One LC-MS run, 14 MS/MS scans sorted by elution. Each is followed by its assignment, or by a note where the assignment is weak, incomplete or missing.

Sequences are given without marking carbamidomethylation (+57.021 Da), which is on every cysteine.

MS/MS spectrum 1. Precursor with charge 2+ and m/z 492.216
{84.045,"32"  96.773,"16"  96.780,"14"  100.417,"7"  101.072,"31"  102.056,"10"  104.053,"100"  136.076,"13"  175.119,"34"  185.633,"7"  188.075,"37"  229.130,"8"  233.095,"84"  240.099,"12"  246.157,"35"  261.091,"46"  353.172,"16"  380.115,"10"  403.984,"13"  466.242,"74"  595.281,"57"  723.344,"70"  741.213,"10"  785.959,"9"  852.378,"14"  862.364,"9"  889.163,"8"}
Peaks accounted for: immonium E-H2O at 84.045, immonium Q at 101.072, immonium E at 102.056, immonium M at 104.053, immonium Y at 136.076, y1 at 175.119, y2-NH3 at 229.130, a2 at 233.095, y2 at 246.157, b2 at 261.091, y6-H2O(2+) at 353.172, y4 at 466.242, y5 at 595.281, y6 at 723.344, y7 at 852.378
Candidate peptides:
1) MEQEGYAR, almost certain
Intensity explained: 81%

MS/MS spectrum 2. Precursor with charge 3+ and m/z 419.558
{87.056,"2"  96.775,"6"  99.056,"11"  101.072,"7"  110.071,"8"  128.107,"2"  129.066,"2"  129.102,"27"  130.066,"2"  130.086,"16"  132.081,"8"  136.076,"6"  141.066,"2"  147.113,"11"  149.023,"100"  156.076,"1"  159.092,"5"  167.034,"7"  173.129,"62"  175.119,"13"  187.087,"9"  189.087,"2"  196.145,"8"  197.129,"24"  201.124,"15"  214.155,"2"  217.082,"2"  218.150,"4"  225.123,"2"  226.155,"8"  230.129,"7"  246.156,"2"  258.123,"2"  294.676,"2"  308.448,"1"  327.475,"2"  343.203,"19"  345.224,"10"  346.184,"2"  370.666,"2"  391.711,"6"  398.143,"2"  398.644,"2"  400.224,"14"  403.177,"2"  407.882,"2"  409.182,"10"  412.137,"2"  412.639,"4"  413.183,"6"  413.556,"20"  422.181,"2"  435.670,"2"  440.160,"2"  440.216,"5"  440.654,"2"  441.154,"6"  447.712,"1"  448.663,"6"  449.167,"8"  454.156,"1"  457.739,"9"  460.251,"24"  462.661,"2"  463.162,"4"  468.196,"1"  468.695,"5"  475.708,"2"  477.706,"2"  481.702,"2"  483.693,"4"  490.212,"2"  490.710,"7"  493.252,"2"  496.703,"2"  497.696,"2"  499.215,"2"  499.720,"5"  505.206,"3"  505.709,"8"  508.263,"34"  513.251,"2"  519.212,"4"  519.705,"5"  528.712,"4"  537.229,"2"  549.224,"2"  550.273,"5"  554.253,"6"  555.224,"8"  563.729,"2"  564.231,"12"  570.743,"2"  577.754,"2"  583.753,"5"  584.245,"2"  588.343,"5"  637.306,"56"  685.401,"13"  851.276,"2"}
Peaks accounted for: immonium N at 87.056, a1 at 101.072, y1 at 175.119, a2 at 214.155, b2-NH3 at 225.123, y2 at 246.156, y5(2+) at 294.676, b3 at 343.203, y3 at 345.224, y7-NH3(2+) at 391.711, y7(2+) at 400.224, prec-H2O(3+) at 413.556, b4-H2O at 440.216, b8-H2O(2+) at 447.712, y8(2+) at 457.739, y4 at 460.251, y9(2+) at 508.263, b5-H2O at 554.253, y5 at 588.343, y6 at 685.401
Candidate peptides:
1) QLTDNPKDVAR, almost certain
Intensity explained: 25%
Another precursor seems to contribute: TVSGFGNR [z=2] - b2 at 201.124, y3 at 346.184, y4 at 493.252, y5 at 550.273, y6 at 637.306

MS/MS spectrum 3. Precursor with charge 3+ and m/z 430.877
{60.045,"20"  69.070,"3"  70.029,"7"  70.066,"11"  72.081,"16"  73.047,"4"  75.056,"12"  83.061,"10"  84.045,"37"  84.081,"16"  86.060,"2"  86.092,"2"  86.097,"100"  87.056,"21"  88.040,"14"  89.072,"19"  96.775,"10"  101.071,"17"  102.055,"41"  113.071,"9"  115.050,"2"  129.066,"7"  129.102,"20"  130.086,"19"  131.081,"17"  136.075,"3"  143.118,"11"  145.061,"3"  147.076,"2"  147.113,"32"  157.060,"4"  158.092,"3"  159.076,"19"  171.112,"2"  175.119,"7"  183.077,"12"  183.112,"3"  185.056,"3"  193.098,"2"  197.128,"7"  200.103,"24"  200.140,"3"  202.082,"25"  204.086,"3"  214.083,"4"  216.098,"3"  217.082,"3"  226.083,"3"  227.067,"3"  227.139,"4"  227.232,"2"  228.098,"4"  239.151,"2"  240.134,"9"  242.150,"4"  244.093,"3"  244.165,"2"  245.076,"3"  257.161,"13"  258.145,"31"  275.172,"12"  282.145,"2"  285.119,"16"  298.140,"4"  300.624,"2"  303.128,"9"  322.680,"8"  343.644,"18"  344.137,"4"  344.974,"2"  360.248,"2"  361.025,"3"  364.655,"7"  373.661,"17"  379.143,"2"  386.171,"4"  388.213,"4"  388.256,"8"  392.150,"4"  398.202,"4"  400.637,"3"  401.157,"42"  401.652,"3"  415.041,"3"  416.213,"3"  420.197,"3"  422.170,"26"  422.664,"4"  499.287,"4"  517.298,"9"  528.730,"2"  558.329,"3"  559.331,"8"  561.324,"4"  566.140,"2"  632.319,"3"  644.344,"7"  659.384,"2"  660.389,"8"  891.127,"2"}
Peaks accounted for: immonium S at 60.045, immonium E-H2O at 84.045, immonium K-NH3 at 84.081, immonium L/I at 86.097, immonium N at 87.056, immonium D at 88.040, immonium Q at 101.071, immonium E at 102.055, y1-H2O at 129.102, y1-NH3 at 130.086, a2 at 131.081, y1 at 147.113, b2 at 159.076, b3-H2O at 228.098, y2-H2O at 257.161, y2-NH3 at 258.145, y2 at 275.172, b4-H2O at 285.119, b4 at 303.128, y3 at 388.256, b5-H2O at 398.202, b5 at 416.213, y4-H2O at 499.287, y4 at 517.298, y5 at 632.319
Candidate peptides:
1) ASSGLNEDEIQK, almost certain
Intensity explained: 51%

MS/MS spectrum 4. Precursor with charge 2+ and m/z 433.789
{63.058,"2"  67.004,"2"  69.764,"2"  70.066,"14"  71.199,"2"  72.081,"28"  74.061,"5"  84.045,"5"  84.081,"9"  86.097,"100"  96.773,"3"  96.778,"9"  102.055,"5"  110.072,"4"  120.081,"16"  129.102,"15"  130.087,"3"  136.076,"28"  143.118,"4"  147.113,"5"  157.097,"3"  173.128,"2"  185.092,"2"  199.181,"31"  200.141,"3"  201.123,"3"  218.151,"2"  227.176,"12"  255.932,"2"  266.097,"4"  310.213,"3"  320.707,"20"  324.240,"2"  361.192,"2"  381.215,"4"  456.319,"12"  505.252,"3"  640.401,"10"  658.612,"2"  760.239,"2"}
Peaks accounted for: immonium P at 70.066, immonium V at 72.081, immonium K-NH3 at 84.081, immonium L/I at 86.097, y1-H2O at 129.102, y1-NH3 at 130.087, y1 at 147.113, internal PS-CO at 157.097, internal PS at 185.092, a2 at 199.181, b2 at 227.176, internal PVI at 310.213, y6(2+) at 320.707, internal PSPV at 381.215, y4 at 456.319, y6 at 640.401
Candidate peptides:
1) ILPSPVIK, more likely than not

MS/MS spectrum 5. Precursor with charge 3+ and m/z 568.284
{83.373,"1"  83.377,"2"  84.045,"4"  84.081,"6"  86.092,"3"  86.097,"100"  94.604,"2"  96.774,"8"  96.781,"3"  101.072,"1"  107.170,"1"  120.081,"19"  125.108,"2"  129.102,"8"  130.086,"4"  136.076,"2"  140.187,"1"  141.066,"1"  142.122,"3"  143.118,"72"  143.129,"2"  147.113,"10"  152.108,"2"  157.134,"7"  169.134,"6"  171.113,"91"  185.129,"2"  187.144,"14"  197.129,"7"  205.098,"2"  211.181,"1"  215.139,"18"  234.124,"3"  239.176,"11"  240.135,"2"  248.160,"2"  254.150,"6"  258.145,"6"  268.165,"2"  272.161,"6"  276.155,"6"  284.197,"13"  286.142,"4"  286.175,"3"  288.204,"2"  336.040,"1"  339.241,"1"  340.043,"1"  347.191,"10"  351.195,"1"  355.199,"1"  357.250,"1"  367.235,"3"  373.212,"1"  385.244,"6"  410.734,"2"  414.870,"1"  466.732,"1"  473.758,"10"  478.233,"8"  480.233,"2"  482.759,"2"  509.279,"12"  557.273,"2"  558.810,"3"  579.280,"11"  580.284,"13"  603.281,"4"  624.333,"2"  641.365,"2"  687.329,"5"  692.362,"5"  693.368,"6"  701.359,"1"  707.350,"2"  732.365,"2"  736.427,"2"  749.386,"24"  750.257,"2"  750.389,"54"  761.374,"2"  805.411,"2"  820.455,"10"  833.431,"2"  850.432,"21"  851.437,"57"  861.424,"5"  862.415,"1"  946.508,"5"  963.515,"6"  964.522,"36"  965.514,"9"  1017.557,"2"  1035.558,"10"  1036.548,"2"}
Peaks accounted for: immonium E-H2O at 84.045, immonium K-NH3 at 84.081, immonium L/I at 86.097, immonium Q at 101.072, y1-H2O at 129.102, y1-NH3 at 130.086, immonium Y at 136.076, a2 at 143.118, y1 at 147.113, b2 at 171.113, y2-NH3 at 258.145, b3 at 284.197, b9-H2O at 946.508, b9 at 964.522
Candidate peptides:
1) GLIQNPLNNDGEYQK, highly likely
Intensity explained: 42%
Another precursor seems to contribute: VALTGLTMAEK [z=2] - y2 at 276.155, y3 at 347.191, b4 at 385.244, y4 at 478.233, y5 at 579.280, y6 at 692.362, y7 at 749.386, y8 at 850.432, y9 at 963.515

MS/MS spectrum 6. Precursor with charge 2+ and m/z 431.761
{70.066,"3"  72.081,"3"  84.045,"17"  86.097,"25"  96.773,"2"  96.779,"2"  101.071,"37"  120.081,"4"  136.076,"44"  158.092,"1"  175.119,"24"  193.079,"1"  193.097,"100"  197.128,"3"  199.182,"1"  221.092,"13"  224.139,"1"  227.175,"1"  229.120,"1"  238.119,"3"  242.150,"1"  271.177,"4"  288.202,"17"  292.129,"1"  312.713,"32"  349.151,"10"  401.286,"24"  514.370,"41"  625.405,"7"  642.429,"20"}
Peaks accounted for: immonium Q-NH3 at 84.045, immonium L/I at 86.097, immonium Q at 101.071, immonium Y at 136.076, y1-NH3 at 158.092, y1 at 175.119, a2 at 193.097, internal LI-CO at 199.182, b2 at 221.092, internal LI at 227.175, internal QL at 242.150, y2-NH3 at 271.177, y2 at 288.202, internal YQ at 292.129, b3 at 349.151, y3 at 401.286, y4 at 514.370, y5-NH3 at 625.405, y5 at 642.429
Candidate peptides:
1) GYQLILR, almost certain
Intensity explained: 88%

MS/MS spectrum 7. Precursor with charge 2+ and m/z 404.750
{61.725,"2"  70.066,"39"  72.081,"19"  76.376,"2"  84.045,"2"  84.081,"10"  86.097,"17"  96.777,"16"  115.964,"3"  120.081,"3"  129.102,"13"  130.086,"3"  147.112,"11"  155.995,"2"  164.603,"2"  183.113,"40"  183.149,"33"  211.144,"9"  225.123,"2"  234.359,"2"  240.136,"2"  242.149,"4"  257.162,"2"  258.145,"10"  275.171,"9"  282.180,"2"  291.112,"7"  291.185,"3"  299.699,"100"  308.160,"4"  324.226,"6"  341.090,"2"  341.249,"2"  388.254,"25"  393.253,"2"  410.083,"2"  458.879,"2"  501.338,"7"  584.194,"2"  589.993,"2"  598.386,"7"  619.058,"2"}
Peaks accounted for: immonium P at 70.066, immonium V at 72.081, a1 at 84.045, immonium K-NH3 at 84.081, immonium L/I at 86.097, y1-H2O at 129.102, y1-NH3 at 130.086, y1 at 147.112, a2 at 183.113, internal PI-CO at 183.149, internal PI at 211.144, internal LQ at 242.149, y2-H2O at 257.162, y2-NH3 at 258.145, y2 at 275.171, y5-NH3(2+) at 291.185, y5(2+) at 299.699, b3 at 308.160, internal PIL at 324.226, y3 at 388.254, y4 at 501.338, y5 at 598.386
Candidate peptides:
1) (-17.03)-QVPILQK, almost certain
Intensity explained: 86%

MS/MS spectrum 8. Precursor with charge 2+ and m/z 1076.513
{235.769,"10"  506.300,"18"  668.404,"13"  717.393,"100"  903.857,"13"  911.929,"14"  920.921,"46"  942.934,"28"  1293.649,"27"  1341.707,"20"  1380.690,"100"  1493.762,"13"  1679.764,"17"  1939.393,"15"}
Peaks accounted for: y4 at 506.300, y6 at 717.393, y12 at 1293.649, y13 at 1380.690, y14 at 1493.762
Candidate peptides:
1) AEGGTGDAISGFEGSVPNPYVK, about even

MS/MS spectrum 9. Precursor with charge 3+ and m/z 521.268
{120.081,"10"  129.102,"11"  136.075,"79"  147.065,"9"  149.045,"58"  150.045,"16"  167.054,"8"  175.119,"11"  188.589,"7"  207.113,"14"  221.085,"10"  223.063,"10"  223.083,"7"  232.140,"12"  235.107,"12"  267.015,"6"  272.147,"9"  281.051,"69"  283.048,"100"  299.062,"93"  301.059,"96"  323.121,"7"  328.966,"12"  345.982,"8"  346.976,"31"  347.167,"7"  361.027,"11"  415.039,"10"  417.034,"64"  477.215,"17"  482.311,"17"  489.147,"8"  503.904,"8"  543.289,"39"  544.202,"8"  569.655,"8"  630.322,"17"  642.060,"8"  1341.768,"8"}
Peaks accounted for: y1 at 175.119, y2 at 232.140, y5(2+) at 272.147, y3 at 347.167, y5 at 543.289, y6 at 630.322
Candidate peptides:
1) MELSSLTAVSPVDGR, highly likely
Intensity explained: 10%

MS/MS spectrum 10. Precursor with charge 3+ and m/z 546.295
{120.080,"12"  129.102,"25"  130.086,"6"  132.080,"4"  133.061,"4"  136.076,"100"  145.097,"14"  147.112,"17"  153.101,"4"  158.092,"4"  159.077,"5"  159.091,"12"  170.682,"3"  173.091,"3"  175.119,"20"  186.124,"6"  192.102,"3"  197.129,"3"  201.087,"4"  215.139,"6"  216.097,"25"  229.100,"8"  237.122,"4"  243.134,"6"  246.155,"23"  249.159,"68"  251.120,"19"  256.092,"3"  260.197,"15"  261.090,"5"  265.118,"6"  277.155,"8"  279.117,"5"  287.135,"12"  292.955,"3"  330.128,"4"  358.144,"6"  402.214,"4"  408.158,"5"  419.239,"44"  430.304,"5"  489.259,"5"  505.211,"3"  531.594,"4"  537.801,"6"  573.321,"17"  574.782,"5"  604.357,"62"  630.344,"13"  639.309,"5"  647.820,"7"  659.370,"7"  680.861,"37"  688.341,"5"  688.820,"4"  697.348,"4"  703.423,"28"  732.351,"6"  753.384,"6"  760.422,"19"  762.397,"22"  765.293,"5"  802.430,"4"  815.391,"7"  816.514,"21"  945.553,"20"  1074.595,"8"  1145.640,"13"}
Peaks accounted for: immonium F at 120.080, immonium Y at 136.076, y1-NH3 at 158.092, internal AE-CO at 173.091, y1 at 175.119, internal GK at 186.124, internal AE at 201.087, internal EL-CO at 215.139, internal TN at 216.097, internal YT-CO at 237.122, internal EL at 243.134, a2 at 249.159, internal YT at 265.118, b2 at 277.155, internal TNA at 287.135, internal AEE at 330.128, y3-NH3 at 402.214, y3 at 419.239, y9(2+) at 537.801, y10(2+) at 573.321, y5 at 604.357, y11(2+) at 630.344, y12(2+) at 680.861, y6 at 703.423, y13-H2O(2+) at 753.384, y13(2+) at 762.397, y7 at 816.514, y8 at 945.553, y9 at 1074.595, y10 at 1145.640
Candidate peptides:
1) IYTNAEELVGKPFR, almost certain
Intensity explained: 67%

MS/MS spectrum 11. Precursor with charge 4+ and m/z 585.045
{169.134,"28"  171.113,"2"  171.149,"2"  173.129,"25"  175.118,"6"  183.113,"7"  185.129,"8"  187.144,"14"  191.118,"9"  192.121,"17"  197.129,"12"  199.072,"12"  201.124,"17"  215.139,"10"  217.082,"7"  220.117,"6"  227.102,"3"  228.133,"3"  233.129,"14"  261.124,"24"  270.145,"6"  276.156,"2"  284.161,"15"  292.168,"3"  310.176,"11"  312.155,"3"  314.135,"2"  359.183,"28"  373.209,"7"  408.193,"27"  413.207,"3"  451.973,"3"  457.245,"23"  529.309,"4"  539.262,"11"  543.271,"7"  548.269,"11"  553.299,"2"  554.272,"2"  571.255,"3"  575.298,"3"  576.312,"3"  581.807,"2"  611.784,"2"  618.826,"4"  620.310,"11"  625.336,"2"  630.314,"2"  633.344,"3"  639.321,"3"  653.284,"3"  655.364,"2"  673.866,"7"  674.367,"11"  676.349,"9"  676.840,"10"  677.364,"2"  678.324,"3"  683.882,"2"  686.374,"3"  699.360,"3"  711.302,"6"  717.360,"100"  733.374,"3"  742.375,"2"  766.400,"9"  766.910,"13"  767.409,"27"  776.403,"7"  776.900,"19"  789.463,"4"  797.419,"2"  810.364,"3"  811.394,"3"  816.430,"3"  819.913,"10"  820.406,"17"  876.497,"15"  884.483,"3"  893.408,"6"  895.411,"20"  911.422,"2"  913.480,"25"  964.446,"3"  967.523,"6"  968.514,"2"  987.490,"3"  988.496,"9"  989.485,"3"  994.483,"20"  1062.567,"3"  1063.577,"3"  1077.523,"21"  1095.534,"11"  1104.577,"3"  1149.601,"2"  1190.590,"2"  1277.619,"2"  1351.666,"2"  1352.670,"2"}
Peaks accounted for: b2 at 185.129, y2-H2O at 292.168, y2 at 310.176, internal SEP at 314.135, y5(2+) at 359.183, internal PYF at 408.193, y3 at 457.245, b10-H2O(2+) at 539.262, b10(2+) at 548.269, internal PYFY at 571.255, y4 at 620.310, b12-H2O(2+) at 639.321, b6 at 653.284, y5 at 717.360, y6 at 816.430, b8 at 895.411, y7 at 913.480, b9 at 994.483, b10-H2O at 1077.523, b10 at 1095.534
Candidate peptides:
1) AIDDHTLEVTLSEPVPYFYK, almost certain
Intensity explained: 38%

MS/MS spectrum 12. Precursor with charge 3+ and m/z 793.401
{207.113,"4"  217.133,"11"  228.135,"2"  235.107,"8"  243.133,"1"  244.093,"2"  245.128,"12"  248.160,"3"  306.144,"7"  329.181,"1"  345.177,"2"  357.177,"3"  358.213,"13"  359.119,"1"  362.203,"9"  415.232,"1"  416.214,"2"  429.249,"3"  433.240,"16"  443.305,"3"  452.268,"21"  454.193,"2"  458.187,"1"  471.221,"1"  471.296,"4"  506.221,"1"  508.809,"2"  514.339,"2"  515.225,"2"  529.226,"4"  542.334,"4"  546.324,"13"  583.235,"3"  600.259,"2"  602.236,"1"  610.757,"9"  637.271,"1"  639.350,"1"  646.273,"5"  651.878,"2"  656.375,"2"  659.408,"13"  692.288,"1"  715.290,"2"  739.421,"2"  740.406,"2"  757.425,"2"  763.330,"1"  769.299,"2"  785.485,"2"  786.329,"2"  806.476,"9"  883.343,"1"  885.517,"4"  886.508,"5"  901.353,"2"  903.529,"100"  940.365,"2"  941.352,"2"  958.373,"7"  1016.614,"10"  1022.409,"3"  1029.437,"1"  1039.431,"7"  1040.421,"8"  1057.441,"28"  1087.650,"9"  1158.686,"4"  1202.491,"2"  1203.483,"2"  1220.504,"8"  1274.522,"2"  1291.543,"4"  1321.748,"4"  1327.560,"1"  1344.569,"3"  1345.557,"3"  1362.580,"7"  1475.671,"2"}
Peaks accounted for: internal YA-CO at 207.113, internal PF-CO at 217.133, b3 at 228.135, internal YA at 235.107, internal LE at 243.133, internal EN at 244.093, internal PF at 245.128, y2 at 248.160, internal YAA at 306.144, a4 at 329.181, y3-NH3 at 345.177, b4 at 357.177, internal LPF at 358.213, internal NED at 359.119, y3 at 362.203, y4-H2O at 415.232, y4-NH3 at 416.214, internal ALPF at 429.249, y4 at 433.240, y8(2+) at 452.268, b5-NH3 at 454.193, b5 at 471.221, internal LPFL at 471.296, y9(2+) at 508.809, internal PFLIA at 542.334, y5 at 546.324, b6-NH3 at 583.235, b6 at 600.259, internal PFLIAN at 656.375, y6 at 659.408, b7 at 715.290, y14(2+) at 739.421, b8-NH3 at 769.299, b8 at 786.329, y7 at 806.476, b9-H2O at 883.343, y8-H2O at 885.517, y8-NH3 at 886.508, b9 at 901.353, y8 at 903.529, b10-H2O at 940.365, b10-NH3 at 941.352, b10 at 958.373, y9 at 1016.614, b11-H2O at 1039.431, b11-NH3 at 1040.421, b11 at 1057.441, y10 at 1087.650, y11 at 1158.686, b12-H2O at 1202.491, b12-NH3 at 1203.483, b12 at 1220.504, b13-NH3 at 1274.522, b13 at 1291.543, y12 at 1321.748, b14-H2O at 1344.569, b14-NH3 at 1345.557, b14 at 1362.580, b15 at 1475.671
Candidate peptides:
1) GGLENEDADGVYAALPFLIANTK, almost certain
Intensity explained: 90%

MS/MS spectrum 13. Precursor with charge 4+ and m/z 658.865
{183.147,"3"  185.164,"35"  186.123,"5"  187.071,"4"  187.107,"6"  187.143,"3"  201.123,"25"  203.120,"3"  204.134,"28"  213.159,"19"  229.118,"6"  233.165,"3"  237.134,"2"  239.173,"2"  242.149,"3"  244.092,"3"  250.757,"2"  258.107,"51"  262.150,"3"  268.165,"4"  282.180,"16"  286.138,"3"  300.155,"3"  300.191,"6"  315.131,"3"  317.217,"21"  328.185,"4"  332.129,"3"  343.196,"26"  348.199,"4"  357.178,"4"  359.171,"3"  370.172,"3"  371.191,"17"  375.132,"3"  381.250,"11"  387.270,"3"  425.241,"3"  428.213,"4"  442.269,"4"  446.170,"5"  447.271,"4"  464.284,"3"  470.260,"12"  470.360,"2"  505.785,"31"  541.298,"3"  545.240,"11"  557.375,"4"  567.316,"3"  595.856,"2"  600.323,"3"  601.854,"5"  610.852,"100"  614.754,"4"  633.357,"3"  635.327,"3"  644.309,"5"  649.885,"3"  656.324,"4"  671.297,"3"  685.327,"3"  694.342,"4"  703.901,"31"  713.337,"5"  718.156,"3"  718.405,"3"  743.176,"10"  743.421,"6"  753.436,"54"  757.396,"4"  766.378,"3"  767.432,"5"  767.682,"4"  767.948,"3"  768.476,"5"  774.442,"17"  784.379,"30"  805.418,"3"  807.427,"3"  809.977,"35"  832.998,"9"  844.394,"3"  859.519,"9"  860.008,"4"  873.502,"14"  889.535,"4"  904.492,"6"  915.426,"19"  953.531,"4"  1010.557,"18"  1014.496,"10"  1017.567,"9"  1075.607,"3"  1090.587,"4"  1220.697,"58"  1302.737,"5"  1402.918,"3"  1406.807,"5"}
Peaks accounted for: internal IV-CO at 185.164, y2-H2O at 186.123, internal AD at 187.071, y2-NH3 at 187.107, internal VT at 201.123, y2 at 204.134, internal IV at 213.159, internal DI at 229.118, internal HV at 237.134, internal DAG at 244.092, b3 at 258.107, internal VAD at 286.138, internal ADI at 300.155, y3-NH3 at 300.191, internal ADAG at 315.131, y3 at 317.217, internal DIV at 328.185, a4 at 343.196, internal PIH at 348.199, internal EQV at 357.178, b4 at 371.191, internal DAGM at 375.132, internal VPIH at 447.271, b5 at 470.260, y9(2+) at 505.785, b6 at 541.298, y11-H2O(2+) at 601.854, y11(2+) at 610.852, b7 at 656.324, y13(2+) at 703.901, y14(2+) at 753.436, y7-NH3 at 757.396, b9-H2O at 766.378, y7 at 774.442, b9 at 784.379, y15(2+) at 809.977, y16(2+) at 859.519, y8 at 873.502, b10 at 915.426, y18(2+) at 953.531, y9 at 1010.557, b11 at 1014.496, y11 at 1220.697, y12-NH3 at 1302.737, y13 at 1406.807
Candidate peptides:
1) AADIVADAGMVIVSVPIHVTEQVIGK, almost certain
Intensity explained: 76%

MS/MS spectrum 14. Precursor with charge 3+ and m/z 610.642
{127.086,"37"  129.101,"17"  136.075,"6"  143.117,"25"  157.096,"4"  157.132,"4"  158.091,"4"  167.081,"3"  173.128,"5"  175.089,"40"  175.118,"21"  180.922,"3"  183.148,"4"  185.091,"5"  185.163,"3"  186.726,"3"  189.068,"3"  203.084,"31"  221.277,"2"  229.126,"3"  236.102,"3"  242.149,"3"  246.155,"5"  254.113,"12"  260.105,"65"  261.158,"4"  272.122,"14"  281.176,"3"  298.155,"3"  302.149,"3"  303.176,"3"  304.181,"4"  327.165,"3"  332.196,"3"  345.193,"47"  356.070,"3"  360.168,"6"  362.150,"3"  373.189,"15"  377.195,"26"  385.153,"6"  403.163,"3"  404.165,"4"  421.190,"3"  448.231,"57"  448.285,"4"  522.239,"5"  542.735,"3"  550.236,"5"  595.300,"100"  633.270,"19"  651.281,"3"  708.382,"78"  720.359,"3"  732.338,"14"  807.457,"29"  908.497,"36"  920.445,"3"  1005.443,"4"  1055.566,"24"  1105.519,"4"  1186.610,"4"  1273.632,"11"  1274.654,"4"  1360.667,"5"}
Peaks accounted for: internal PS-CO at 157.096, y1-NH3 at 158.091, internal PS-H2O at 167.081, a2 at 175.089, y1 at 175.118, internal PS at 185.091, internal MG at 189.068, b2 at 203.084, y2-NH3 at 229.126, y2 at 246.155, internal PSS-H2O at 254.113, b3 at 260.105, internal IF at 261.158, internal PSS at 272.122, y5(2+) at 298.155, internal IFA at 332.196, a4 at 345.193, y3-NH3 at 360.168, b4 at 373.189, y3 at 377.195, internal PSSM at 403.163, internal FAMA at 421.190, y4 at 448.231, y5 at 595.300, internal PSSMFT at 651.281, y6 at 708.382, y13-H2O(2+) at 720.359, y7 at 807.457, y8 at 908.497, b10-H2O at 1005.443, y9 at 1055.566, y10 at 1186.610, y11 at 1273.632, y12 at 1360.667
Candidate peptides:
1) AMGIPSSMFTVIFAMAR, almost certain
Intensity explained: 76%

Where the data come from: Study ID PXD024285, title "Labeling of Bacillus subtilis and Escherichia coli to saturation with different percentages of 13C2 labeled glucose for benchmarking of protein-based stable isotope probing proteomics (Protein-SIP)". Species listed for the study: Escherichia coli and Bacillus subtilis subsp. subtilis 6051-HGW. Sample conditions: strain: K12; material: cells; medium: M9 minimal medium with glucose; treatment: glucose-2-13C labeling; dose: 0% 13C2 glucose (natural abundance). Proteins were subjected to digestion with trypsin. Which instrument and fragmentation? Q Exactive Plus and HCD.